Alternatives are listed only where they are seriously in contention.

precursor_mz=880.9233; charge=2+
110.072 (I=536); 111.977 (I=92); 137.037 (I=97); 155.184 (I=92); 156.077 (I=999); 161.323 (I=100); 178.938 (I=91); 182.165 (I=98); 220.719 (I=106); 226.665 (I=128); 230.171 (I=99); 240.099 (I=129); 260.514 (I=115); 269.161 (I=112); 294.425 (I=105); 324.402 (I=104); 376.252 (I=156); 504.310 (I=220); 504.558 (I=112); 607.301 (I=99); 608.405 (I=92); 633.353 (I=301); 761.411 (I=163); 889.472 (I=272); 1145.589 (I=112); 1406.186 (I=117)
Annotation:
| m/z | ion |
|---|---|
| 156.08 | y1 |
| 269.16 | y2 |
| 376.25 | b1 |
| 504.31 | b2 |
| 633.35 | b3 |
| 761.41 | b4 |
| 889.47 | b5 |
| 1145.59 | b7 |
| 110.07 | imm H |
Leading candidate: [+304.2071]-AQEQQQQM[+15.9949]AELH (0.99)
Molecular formula: C66[13C]7H118N20[15N]2O26S; Calculated mass: 1759.8484 Da; Precursor mass error: -9.3 ppm; Matched intensity: 62%; Cleavages seen: 8 of 11; From protein: Ribosome-binding protein 1 (RRBP1, Q9P2E9); Protein positions: 908-919; Measured neutral mass: 1759.832 Da; Cleavage: one end was not made by the enzyme; Residues whose order the peaks leave open: M8-E10

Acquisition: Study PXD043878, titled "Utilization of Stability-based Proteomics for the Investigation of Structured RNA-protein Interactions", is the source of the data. organism=Homo sapiens. Recorded for this sample: strain: LNCaP; material: nuclear lysate. Peptides were produced with trypsin as the protease. Acquisition details: instrument Orbitrap Exploris 480, fragmentation HCD.